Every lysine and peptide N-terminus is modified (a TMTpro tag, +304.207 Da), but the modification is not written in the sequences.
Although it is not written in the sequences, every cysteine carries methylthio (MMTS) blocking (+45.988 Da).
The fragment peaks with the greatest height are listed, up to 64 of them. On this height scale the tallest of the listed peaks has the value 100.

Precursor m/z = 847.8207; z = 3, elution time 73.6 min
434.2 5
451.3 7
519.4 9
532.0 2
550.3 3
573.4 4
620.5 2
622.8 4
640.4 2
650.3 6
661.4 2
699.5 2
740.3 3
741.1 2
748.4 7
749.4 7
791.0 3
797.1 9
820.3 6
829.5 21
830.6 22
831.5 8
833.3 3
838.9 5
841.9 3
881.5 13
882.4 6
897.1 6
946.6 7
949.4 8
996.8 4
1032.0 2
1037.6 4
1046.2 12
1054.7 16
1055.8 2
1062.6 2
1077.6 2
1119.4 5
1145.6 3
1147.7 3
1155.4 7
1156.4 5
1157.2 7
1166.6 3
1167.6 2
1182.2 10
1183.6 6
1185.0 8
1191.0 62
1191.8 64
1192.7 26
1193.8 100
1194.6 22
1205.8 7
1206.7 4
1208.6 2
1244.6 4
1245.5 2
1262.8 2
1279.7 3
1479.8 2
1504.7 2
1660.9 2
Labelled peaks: y1 +K at 451.3, y2 +V at 550.3, y5 +PSF at 881.5, y6 +R at 1037.6, y6^2 at 519.4, y7 +E at 1166.6, y8 +L at 1279.7, y10 +TV at 1479.8, y11^2 +L at 797.1, y13^2 +AE at 897.1, y14^2 +V at 946.6, y16^2 +SE at 1054.7, b3 +ESE at 650.3, b5 +VA at 820.3, b6 +E at 949.4, b7 +L at 1062.6, b11 at 1504.7, b12 +R at 1660.9, b12^2 at 830.6, b15^2 +PSF at 996.8, b16^2 +V at 1046.2, b8-18 at 1145.6, b8-18^2 at 573.4, parent-18^3 at 841.9, y5 iso1 at 882.4, y7 iso1 at 1167.6
Suggested sequence: ESEVAELTVLERPSFVK
Confidence: 99%
Mods: only the fixed ones | Chemical formula: C102[13C]14H191N23[15N]4O35 | Matched intensity: 28% | Bonds covered: 12 of 16 | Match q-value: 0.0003 | Protein: Roundabout homolog 1 (ROBO1, Q9Y6N7) | Measured neutral mass: 2540.440 Da | Residues whose order the peaks leave open: S2-E3, T8-V9, P13-F15

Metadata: Species: Homo sapiens. Sample conditions: strain: neuroblastoma cell line expressing inducible ALK-BirA*; material: cells; extract: streptavidin pull-down of biotinylated proteins. Digested with trypsin. Setup: Orbitrap Fusion Lumos, CID. Expect fragment mass errors of up to 0.5 m/z.